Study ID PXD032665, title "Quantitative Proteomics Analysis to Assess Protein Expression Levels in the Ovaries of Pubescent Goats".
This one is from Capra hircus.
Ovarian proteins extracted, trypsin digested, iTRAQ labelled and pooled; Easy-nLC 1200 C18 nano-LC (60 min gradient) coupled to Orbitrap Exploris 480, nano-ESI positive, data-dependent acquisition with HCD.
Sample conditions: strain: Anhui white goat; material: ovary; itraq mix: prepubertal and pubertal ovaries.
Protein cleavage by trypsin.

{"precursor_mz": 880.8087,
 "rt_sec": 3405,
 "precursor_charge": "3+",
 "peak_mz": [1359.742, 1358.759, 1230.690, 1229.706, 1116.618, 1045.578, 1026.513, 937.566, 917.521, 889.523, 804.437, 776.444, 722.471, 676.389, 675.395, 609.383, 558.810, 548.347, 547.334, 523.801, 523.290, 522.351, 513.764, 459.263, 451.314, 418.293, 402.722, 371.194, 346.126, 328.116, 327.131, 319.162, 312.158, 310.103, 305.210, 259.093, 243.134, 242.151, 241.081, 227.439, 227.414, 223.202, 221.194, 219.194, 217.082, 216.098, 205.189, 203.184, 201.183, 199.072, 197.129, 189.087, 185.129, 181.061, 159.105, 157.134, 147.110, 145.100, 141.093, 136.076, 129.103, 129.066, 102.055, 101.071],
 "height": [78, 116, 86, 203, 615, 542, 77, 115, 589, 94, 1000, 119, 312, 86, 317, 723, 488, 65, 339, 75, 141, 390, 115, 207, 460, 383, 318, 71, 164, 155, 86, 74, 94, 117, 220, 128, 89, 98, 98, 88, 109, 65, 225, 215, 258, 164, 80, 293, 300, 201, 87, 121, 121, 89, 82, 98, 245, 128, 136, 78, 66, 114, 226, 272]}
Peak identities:
804.44	b_4
609.38	y_3
1116.62	b_7
917.52	b_5
1045.58	b_6
451.31	y_1
522.35	y_2
418.29	b_1
547.33	b_2
675.40	b_3
722.47	y_4
101.07	imm(Q)
217.08	ES internal
102.06	imm(E)
305.21	intact tag
1229.71	b_8
199.07	ES-H2O internal
216.10	SQ internal
346.13	ESE internal
259.09	EE internal
185.13	AL internal
189.09	ES-CO internal
776.44	a_4
1358.76	b_9
937.57	y_6
242.15	IQ internal
157.13	AL-CO internal
241.08	EE-H2O internal
889.52	a_5
243.13	EI internal
371.19	QEI internal
Top hit: (+304.21)-LEQEIQALESEESQISAK(+304.21)
Estimated probability: 99%
Runners-up: none
Modifications: an iTRAQ 8-plex tag on the N-terminus and an iTRAQ 8-plex tag on K18; Calculated monoisotopic mass: 2639.4115 Da; Intensity explained: 65%; Backbone bonds with an ion: 14 of 17; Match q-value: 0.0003; Neutral mass: 2639.404 Da